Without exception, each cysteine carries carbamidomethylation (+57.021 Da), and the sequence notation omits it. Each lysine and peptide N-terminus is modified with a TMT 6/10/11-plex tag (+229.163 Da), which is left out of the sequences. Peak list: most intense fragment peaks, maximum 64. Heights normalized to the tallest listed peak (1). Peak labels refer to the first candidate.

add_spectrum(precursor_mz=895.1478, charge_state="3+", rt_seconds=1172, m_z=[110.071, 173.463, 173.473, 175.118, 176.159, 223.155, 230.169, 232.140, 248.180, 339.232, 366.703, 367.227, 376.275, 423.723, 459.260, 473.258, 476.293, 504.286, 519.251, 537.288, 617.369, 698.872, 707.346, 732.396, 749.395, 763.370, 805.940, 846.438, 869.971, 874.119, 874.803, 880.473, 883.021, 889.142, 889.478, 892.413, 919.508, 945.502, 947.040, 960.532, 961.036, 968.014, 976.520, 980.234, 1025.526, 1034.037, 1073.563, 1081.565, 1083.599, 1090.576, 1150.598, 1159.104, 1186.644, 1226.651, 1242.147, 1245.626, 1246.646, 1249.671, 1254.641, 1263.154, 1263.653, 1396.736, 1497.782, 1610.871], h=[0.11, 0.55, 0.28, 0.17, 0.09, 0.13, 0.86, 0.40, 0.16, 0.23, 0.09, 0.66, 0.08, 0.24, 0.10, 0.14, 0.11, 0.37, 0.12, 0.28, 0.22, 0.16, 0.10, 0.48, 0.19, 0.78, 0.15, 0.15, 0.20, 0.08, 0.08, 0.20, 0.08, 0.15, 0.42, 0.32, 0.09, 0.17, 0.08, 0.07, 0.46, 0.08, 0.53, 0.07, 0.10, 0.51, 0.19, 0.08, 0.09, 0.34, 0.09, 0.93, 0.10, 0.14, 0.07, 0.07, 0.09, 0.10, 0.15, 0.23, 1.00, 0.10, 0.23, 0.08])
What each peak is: {"1159.104": "y18^2+", "230.169": "whole tag", "763.370": "y7", "367.227": "b1", "976.520": "y15^2+", "1034.037": "y16^2+", "732.396": "b4", "961.036": "b12^2+", "889.478": "p-17^3+", "232.140": "y2", "504.286": "b2", "1090.576": "y17^2+", "892.413": "y8", "537.288": "b7^2+", "423.723": "b5^2+", "339.232": "a1", "1497.782": "y11", "617.369": "b3", "869.971": "y13^2+", "749.395": "y11^2+", "1073.563": "b7", "945.502": "b6", "175.118": "y1", "698.872": "y10^2+", "846.438": "b5", "889.142": "p-18^3+", "805.940": "y12^2+", "1226.651": "b17^2+", "473.258": "b6^2+", "519.251": "y5", "110.071": "imm(H)", "476.293": "a2", "1186.644": "b8", "1249.671": "y9", "1396.736": "y10", "1025.526": "y16-17^2+", "366.703": "b4^2+", "1150.598": "y18-17^2+", "1246.646": "b18-17^2+", "919.508": "y14^2+", "1610.871": "y12", "1081.565": "y17-18^2+", "968.014": "y15-17^2+"}
Interpretation: HHIDNVQITFKEPFGTEGR (secure, 99%)
Modified residues: only the fixed ones
Formula: C115[13C]8H189N31[15N]2O34
Monoisotopic mass: 2682.4284 Da
Error: -2.5 ppm
Share of listed intensity explained: 75%
Protein: Glucose-6-phosphate 1-dehydrogenase (CTHT_0057650, G0SCL4)
Precursor neutral mass: 2682.422 Da

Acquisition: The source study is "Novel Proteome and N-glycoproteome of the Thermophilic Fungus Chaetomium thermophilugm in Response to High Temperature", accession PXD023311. Organism: Thermochaetoides thermophila. The sample: strain: CGMCC 3.17990; material: mycelium; medium: CCM medium; time: 3 days growth; temperature: 30, 50 and 55 °C mixed in one TMT set; fraction: 7. Digestion protease: trypsin. MS/MS on Q Exactive Plus, fragmentation by HCD.